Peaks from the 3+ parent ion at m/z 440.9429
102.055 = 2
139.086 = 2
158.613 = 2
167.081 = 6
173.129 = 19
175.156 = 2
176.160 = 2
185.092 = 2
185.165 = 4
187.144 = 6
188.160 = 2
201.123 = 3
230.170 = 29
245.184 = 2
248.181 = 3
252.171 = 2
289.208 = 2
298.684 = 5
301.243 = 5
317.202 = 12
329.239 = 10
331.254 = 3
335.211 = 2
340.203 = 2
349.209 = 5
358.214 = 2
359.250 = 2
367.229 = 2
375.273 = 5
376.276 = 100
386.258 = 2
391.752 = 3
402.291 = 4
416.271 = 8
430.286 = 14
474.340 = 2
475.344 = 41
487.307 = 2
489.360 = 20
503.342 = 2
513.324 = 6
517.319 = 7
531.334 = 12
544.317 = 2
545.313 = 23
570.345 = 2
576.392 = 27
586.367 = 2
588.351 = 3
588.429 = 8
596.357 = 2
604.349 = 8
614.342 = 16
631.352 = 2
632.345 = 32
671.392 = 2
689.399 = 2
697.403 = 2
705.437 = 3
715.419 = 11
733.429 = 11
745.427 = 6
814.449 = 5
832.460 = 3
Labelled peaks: 376.28: y1 | 489.36: y2 | 245.18: y2^2 | 576.39: y3 | 329.24: b1 | 416.27: b2 | 545.31: b3 | 632.35: b4 | 745.43: b5 | 832.46: b6 | 359.25: y1-17 | 814.45: b6-18 | 301.24: a1 | 517.32: a3 | 604.35: a4 | 173.13: SL-28 internal | 201.12: SL internal | 102.06: immonium E | 230.17: whole tag
Sequences that fit: {"[TMT6plex]-VSESLSLK[TMT6plex]": "near certain, 99%"}
Elemental formula: C53[13C]8H107N11[15N]2O18; Calculated monoisotopic mass: 1319.8066 Da; Bond coverage: 7 of 7; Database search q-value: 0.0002; Protein: Alpha-2-macroglobulin (A2M, Q7SIH1); Position in protein: 964-971; Protein's organism: Bos taurus

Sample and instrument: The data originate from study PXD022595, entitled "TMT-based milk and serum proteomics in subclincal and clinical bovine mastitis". Organism(s): Bos taurus. Sample conditions: material: serum. The sample was digested using trypsin. Acquisition was done on Q Exactive.